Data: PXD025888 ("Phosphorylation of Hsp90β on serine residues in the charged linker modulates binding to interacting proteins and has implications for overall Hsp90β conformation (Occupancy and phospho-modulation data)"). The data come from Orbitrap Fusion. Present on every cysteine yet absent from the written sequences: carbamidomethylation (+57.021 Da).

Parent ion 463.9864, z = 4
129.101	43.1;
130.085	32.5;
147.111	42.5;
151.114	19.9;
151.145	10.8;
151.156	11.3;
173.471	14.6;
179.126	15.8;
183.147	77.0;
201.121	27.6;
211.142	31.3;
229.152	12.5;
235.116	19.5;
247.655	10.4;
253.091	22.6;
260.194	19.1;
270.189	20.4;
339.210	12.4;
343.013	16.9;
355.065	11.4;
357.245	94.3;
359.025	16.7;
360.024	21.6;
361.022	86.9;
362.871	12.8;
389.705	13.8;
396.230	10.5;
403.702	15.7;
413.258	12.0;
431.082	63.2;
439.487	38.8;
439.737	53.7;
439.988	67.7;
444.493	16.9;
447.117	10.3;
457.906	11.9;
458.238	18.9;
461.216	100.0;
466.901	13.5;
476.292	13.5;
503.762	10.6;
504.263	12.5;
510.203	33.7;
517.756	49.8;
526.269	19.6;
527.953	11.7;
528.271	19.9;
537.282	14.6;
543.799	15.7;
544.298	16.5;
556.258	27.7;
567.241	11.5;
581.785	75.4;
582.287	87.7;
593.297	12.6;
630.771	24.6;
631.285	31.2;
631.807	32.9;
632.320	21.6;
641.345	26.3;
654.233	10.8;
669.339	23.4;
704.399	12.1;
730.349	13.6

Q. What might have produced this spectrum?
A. RIS(+79.97)GCLHDIQVHPIK
Conf.: 0.99

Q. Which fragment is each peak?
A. b8-H3PO4++ at 461.216; y3 at 357.245; b10-H3PO4++ 13C at 582.287; b10-H3PO4++ at 581.785; prec-H3PO4++++ 13C2 at 439.988; prec-H3PO4++++ 13C at 439.737; b9-H3PO4++ at 517.756; y1-H2O at 129.101; y1 at 147.111; prec-H3PO4++++ at 439.487; b8++ at 510.203; y1-NH3 at 130.085; b5-H3PO4 at 556.258; b10++ at 630.771; b6-H3PO4 at 669.339; b2 at 270.189; y2 at 260.194; y9++ 13C at 544.298; y3++ at 179.126; y9++ at 543.799; b7-H3PO4++ at 403.702; y4-H2O at 476.292; y9+++ at 362.871; b3-H3PO4 at 339.210; y6-NH3 at 704.399; b5 at 654.233; b4-H3PO4 at 396.230; y4++ at 247.655

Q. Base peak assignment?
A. m/z 461.216 is due to b8-H3PO4++, that is, the first 8 residues (RISGCLHD), charge 2+ after loss of phosphoric acid.